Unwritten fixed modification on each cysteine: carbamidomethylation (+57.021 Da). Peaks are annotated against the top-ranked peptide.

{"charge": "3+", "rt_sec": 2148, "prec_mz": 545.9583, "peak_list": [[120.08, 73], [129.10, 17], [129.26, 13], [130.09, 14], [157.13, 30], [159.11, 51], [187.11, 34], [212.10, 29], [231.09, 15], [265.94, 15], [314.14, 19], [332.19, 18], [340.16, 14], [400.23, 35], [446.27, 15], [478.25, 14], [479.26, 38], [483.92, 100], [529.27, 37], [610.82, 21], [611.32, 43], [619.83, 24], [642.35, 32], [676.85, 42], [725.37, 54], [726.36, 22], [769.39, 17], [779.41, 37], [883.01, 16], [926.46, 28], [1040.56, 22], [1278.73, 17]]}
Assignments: y4 400.23 | y5 +E 529.27 | y6 +L 642.35 | y7 +H 779.41 | y8 +F 926.46 | y11²⁺ +QAL 619.83 | y12²⁺ +N 676.85 | y13²⁺ +P 725.37 | y13³⁺ 483.92 | b2 +VS 187.11 | y11-H2O²⁺ 610.82 | y11-NH3²⁺ 611.32 | a2 159.11 | int. PN 212.10 | int. NQA 314.14 | immonium F 120.08
Likeliest peptide: VSPNQALFHLEGPAR (firm)
Formula: C73H114N22O21
Monoisotopic mass: 1634.8529 Da
Precursor error: +0.1 ppm
Intensity explained: 69%
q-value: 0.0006
Precursor neutral mass: 1634.853 Da
Order taken from the database: V1-S2, Q5-L7, G12-R15

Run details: Digestion was done with trypsin. MS/MS on Orbitrap Exploris 480, fragmentation by HCD.